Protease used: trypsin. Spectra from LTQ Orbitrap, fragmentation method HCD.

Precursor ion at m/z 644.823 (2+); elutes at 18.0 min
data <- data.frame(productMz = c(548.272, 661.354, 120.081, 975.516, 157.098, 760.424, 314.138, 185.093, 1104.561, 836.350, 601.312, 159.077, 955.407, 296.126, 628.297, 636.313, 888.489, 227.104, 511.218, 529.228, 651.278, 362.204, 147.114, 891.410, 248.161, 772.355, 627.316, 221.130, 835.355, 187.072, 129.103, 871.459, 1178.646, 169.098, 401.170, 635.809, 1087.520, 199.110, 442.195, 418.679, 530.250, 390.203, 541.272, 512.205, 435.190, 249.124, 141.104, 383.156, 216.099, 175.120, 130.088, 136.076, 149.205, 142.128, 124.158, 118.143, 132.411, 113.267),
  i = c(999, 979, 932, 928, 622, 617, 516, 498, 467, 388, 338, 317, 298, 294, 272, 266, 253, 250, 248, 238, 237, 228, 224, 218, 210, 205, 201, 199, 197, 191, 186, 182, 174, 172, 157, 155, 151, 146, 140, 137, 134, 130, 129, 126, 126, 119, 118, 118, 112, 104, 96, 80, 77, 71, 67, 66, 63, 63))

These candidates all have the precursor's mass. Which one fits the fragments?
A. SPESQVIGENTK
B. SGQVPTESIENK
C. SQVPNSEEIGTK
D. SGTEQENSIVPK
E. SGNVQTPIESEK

A, peptide SPESQVIGENTK.

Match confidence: secure, 99%
Peak labels:
y1-H2O: 129.103
y1-NH3: 130.088
y1: 147.114
a2: 157.098
int. GE-CO: 159.077
b2: 185.093
int. GE: 187.072
int. PE-CO: 199.110
int. SQ: 216.099
int. PE: 227.104
y2: 248.161
b3-H2O: 296.126
b3: 314.138
y3: 362.204
b4-H2O: 383.156
b4: 401.170
int. PESQ: 442.195
b5-H2O: 511.218
b5-NH3: 512.205
b5: 529.228
y5: 548.272
y11^2+: 601.312
b6: 628.297
precursor-NH3^2+: 636.313
y6: 661.354
y7: 760.424
y8-NH3: 871.459
y8: 888.489
y9: 975.516
y10-NH3: 1087.520
y10: 1104.561